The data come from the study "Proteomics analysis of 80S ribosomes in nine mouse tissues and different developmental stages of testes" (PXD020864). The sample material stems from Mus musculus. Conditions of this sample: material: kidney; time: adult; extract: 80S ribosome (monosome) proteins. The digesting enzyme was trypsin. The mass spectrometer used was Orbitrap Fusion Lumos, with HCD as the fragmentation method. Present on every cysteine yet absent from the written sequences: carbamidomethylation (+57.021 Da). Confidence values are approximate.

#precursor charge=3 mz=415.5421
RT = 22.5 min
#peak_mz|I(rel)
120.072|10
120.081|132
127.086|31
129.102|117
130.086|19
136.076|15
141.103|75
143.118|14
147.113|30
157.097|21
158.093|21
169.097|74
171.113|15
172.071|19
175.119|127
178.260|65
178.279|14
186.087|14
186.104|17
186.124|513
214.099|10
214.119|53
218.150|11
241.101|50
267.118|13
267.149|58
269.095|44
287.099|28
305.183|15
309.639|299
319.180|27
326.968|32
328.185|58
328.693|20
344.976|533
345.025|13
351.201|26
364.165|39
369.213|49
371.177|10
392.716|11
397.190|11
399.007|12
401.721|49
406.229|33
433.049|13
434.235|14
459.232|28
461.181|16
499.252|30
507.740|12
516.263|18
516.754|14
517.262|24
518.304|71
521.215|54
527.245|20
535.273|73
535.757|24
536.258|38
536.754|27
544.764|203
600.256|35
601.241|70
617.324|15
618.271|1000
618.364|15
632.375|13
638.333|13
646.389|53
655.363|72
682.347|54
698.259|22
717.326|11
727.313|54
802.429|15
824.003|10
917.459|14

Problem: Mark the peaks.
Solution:
- 175.119: y1
- 518.304: y4
- 655.363: y5
- 328.185: y5²⁺
- 802.429: y6
- 401.721: y6²⁺
- 917.459: y7
- 459.232: y7²⁺
- 544.764: y9²⁺
- 157.097: b1
- 214.119: b2
- 727.313: b6
- 364.165: b6²⁺
- 535.757: b9²⁺
- 158.093: y1-NH3
- 638.333: y5-NH3
- 319.180: y5-H2O²⁺
- 392.716: y6-H2O²⁺
- 507.740: y8-NH3²⁺
- 527.245: b9-NH3²⁺
- 129.102: a1
- 186.124: a2
- 287.099: internal GND
- 120.081: imm F

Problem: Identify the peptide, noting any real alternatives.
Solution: (+43.01)-LGNDFHTNKR, very likely, 85%

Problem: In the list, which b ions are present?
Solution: b1, b2, b6 and b9.

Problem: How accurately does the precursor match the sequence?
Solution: Error -1.1 ppm vs. calculated m/z 415.5425.

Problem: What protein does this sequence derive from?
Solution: Small ribosomal subunit protein eS17 (Rps17, P63276), residues 24 to 33.